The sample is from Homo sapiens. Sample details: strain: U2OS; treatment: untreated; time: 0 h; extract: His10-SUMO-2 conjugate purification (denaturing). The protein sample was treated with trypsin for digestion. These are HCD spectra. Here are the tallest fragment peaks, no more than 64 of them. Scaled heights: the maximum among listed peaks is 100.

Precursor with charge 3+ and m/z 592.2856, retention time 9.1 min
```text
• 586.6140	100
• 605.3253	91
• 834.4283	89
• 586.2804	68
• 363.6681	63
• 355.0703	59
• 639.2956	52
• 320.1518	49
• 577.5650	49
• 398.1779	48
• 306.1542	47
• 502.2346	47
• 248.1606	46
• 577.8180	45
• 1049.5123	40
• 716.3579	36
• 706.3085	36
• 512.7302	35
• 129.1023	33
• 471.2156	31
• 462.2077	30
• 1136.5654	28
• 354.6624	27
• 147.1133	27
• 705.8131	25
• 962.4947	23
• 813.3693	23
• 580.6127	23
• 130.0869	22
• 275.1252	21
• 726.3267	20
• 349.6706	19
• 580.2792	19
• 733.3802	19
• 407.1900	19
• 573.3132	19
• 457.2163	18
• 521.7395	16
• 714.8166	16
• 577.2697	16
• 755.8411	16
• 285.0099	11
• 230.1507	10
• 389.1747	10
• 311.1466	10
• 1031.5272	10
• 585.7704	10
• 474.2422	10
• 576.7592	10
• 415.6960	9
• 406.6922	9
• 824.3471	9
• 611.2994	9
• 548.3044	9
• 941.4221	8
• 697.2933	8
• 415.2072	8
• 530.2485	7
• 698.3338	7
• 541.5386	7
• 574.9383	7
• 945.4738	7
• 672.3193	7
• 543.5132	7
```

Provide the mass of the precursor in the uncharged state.
The value is 1773.835 Da, the product of (m/z − 1.00728) and 3.

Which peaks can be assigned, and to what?
129.1023 y1-H2O | 130.0869 y1-NH3 | 147.1133 y1 | 230.1507 y2-H2O | 248.1606 y2 | 311.1466 b3-NH3 | 320.1518 b6++ | 354.6624 b7-H2O++ | 363.6681 b7++ | 398.1779 b4-NH3 | 407.1900 b8++ | 415.2072 b4 | 462.2077 b9-H2O++ | 471.2156 b9++ | 474.2422 a5 | 502.2346 b5 | 512.7302 b10-H2O++ | 521.7395 b10++ | 548.3044 y6 | 576.7592 b11-H2O++ | 585.7704 b11++ | 586.2804 precursor-H2O+++ | 586.6140 precursor-NH3+++ | 605.3253 y7 | 611.2994 a6 | 639.2956 b6 | 672.3193 y14-NH3++ | 698.3338 a7 | 705.8131 b15-H2O++ | 706.3085 b15-NH3++ | 714.8166 b15++ | 716.3579 y8-NH3 | 726.3267 b7 | 733.3802 y8 | 755.8411 b16-NH3++ | 813.3693 b8 | 834.4283 y9 | 941.4221 b9 | 945.4738 y10-NH3 | 962.4947 y10 | 1031.5272 y11-H2O | 1049.5123 y11 | 1136.5654 y12

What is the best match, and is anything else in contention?
1. [Carbamyl]-GRASSHSSQTQGGGSVTK (99%)